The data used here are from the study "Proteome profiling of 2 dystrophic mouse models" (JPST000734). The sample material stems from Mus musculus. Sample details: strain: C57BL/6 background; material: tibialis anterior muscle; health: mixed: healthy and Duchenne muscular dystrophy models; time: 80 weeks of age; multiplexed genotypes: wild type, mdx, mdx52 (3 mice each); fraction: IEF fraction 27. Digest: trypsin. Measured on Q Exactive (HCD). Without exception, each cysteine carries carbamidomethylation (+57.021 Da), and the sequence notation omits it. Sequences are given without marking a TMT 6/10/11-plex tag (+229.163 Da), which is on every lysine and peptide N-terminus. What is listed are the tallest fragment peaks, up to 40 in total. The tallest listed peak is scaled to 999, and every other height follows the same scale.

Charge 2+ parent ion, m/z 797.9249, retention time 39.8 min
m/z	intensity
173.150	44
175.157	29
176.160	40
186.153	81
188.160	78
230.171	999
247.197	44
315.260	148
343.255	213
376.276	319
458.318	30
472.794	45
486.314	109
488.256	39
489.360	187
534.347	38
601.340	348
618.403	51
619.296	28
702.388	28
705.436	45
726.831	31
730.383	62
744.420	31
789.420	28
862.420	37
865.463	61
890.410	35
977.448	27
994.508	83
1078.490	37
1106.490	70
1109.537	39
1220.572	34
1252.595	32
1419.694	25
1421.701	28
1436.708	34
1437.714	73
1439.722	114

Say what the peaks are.
  376.28 y1
  489.36 y2
  618.40 y3
  705.44 y4
  865.46 y5
  994.51 y6
  1109.54 y7
  1252.60 y8
  343.26 b1
  486.31 b2
  601.34 b3
  730.38 b4
  890.41 b5
  977.45 b6
  1106.49 b7
  315.26 a1
  458.32 a2
  702.39 a4
  862.42 a5
  1078.49 a7
  230.17 tag ion

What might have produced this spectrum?
LE(+14.02)DECSELK
Certainty: fairly confident, 90%